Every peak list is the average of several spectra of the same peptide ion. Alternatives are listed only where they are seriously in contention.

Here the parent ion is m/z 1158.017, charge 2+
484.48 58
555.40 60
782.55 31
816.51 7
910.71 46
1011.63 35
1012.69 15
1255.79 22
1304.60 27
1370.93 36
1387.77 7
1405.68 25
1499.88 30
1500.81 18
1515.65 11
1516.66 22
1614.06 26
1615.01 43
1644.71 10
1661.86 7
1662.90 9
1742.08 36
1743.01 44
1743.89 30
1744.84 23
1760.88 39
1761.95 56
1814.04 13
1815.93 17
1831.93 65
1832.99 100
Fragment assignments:
m/z 1831.93: b18
m/z 555.40: y5
m/z 484.48: y4
m/z 910.71: y9
m/z 1760.88: b17
m/z 1370.93: y13
m/z 1742.08: y17
m/z 1011.63: y10
m/z 782.55: y7
m/z 1499.88: y14
m/z 1304.60: b12
m/z 1614.06: y15
m/z 1405.68: b13
m/z 1516.66: b15-NH3
m/z 1255.79: y12
m/z 1500.81: y14 isotope
m/z 1012.69: y10 isotope
m/z 1814.04: b18-H2O
m/z 1515.65: b15-H2O
m/z 1644.71: b16-NH3
m/z 816.51: b8
m/z 1661.86: b16
m/z 1387.77: b13-H2O
Suggested sequence: DEEEAGANEDEDTGAQVAPIVR
Confidence: confident, 99%
Mods: none; Molecular formula: C93H147N27O42; Explained intensity: 67%; Cleavages seen: 11 of 21; Protein match: Ran-binding protein 1 homolog a (RANBP1A, Q9LMK7)

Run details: The sample is from Arabidopsis thaliana. Peptide fragmentation: CID. Fragment masses are of low resolution, good to about 0.5 m/z.